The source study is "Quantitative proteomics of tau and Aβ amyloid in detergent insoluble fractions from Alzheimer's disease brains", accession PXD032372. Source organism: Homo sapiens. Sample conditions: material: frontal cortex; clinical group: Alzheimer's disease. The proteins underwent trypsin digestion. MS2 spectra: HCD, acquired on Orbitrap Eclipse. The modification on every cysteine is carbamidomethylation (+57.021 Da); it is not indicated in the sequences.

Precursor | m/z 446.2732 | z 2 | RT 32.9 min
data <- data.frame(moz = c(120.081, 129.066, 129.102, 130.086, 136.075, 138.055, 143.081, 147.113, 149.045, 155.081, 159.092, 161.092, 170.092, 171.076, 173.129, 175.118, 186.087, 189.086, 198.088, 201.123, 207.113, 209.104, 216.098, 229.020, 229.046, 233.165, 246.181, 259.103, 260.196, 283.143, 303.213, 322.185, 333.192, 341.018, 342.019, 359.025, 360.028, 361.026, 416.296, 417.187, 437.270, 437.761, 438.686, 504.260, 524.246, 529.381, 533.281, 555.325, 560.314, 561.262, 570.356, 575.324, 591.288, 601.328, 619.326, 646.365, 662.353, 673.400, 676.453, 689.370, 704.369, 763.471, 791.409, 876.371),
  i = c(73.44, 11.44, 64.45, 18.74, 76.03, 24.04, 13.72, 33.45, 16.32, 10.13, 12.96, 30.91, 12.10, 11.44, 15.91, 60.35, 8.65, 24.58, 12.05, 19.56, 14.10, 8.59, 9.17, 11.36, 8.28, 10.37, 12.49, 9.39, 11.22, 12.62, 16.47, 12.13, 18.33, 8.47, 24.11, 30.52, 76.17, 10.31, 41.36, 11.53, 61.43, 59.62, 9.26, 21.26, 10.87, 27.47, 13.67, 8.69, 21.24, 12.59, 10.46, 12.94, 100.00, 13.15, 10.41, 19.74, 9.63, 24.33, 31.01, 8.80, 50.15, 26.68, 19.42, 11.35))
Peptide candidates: {"QSFLLKR": "very strong, 99%"}
Elemental formula: C41H70N12O10 | Mass error: -2.2 ppm | Intensity explained: 26% | Bonds covered: 5 of 6 | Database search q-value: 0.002
Peak labels:
120.081	imm(F)
175.118	y_1
198.088	b_2-H2O
216.098	b_2
303.213	y_2
416.296	y_3
437.270	prec-H2O^2+
437.761	prec-NH3^2+
529.381	y_4
676.453	y_5
Probable second peptide in the scan: HAIPNLVK, 2+, precursor 446.27. Ions: y_1 147.113, b_2 209.104, y_2 246.181, b_3 322.185, b_5 533.281, y_5 570.356, b_6 646.365